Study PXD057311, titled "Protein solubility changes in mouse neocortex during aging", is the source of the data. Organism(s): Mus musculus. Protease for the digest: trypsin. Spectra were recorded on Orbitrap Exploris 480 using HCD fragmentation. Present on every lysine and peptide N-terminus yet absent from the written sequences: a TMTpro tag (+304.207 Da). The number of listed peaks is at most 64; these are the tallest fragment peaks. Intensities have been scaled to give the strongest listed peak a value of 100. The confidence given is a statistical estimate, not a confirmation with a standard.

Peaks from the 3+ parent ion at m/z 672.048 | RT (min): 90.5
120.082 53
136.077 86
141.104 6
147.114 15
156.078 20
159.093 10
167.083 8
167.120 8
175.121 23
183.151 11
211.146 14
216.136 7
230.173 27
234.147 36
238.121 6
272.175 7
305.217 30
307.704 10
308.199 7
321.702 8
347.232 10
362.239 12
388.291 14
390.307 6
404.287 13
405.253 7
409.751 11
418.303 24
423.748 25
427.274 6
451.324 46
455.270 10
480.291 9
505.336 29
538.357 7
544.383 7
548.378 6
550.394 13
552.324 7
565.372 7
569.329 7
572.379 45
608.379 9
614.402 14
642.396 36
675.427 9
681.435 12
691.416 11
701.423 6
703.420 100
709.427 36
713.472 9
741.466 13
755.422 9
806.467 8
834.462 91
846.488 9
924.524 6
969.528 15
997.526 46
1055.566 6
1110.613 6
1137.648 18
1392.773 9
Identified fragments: 451.324 is y1; 550.394 is y2; 681.435 is y3; 924.524 is y5; 1055.566 is y6; 404.287 is b1; 608.379 is b3; 709.427 is b4; 846.488 is b5; 423.748 is b5(2+); 480.291 is b6(2+); 691.416 is b4-H2O; 120.082 is imm(F); 305.217 is cleaved tag
Interpretation: VFGTHLMQDMVK
Conf.: 0.99
Modified residues: only the fixed ones
Monoisotopic mass: 2013.1037 Da
Cleavages seen: 9 of 11
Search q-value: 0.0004
Observed mass: 2013.122 Da
Stretches of unproven order: F2-G3, Q8-D9